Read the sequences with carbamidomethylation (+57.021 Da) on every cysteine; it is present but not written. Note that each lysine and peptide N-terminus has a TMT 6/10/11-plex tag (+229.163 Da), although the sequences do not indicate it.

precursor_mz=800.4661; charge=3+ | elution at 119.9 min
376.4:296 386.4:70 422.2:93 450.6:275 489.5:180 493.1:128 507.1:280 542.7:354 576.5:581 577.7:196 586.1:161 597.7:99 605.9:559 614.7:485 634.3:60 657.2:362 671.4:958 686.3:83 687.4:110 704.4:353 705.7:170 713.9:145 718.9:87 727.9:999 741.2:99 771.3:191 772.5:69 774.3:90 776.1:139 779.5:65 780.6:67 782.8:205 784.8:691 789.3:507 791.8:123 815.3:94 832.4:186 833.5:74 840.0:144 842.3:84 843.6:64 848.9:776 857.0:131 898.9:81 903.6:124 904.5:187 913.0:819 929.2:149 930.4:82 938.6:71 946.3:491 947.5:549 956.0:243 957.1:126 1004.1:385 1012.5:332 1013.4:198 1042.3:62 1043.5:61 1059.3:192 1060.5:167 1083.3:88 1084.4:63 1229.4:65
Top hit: LQYHAGLASGLLNQQSLK (confidence 0.99)
Modified residues: only the fixed ones
Calculated mass: 2398.3738 Da
Precursor error: +1.1 ppm
Organism: Homo sapiens
Order taken from the database: L1-Y3, G6-L7
Peaks accounted for: 376.4 = y(1)+, 386.4 = b(4)++, 489.5 = y(2)+, 507.1 = b(7)++, 542.7 = b(8)++, 576.5 = y(3)+, 577.7 = y(3)+ iso1, 586.1 = b(9)++, 614.7 = b(10)++, 634.3 = b(3)+, 687.4 = y(4)-NH3+, 704.4 = y(4)+, 727.9 = b(12)++, 771.3 = b(4)+, 772.5 = b(4)+ iso1, 779.5 = y(13)++, 784.8 = b(13)++, 815.3 = y(14)++ or y(5)-NH3+, 832.4 = y(5)+, 833.5 = y(5)+ iso1, 842.3 = b(5)+, 848.9 = b(14)++, 903.6 = b(15)-H2O++, 913.0 = b(15)++, 946.3 = y(6)+, 956.0 = b(16)++ or y(16)-H2O++, 1012.5 = b(7)+ or b(17)++, 1059.3 = y(7)+, 1229.4 = y(9)+

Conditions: Taxon: Homo sapiens. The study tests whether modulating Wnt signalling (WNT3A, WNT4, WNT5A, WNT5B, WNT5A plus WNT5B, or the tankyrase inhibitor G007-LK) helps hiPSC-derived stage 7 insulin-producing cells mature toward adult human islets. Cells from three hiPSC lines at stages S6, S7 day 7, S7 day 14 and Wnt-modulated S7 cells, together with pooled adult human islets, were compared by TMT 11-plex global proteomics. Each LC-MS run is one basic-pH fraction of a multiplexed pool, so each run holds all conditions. The proteins underwent trypsin digestion. Mass spectrometer Orbitrap Fusion, fragmentation CID. Fragments were measured at unit resolution, so match them within 0.5 m/z.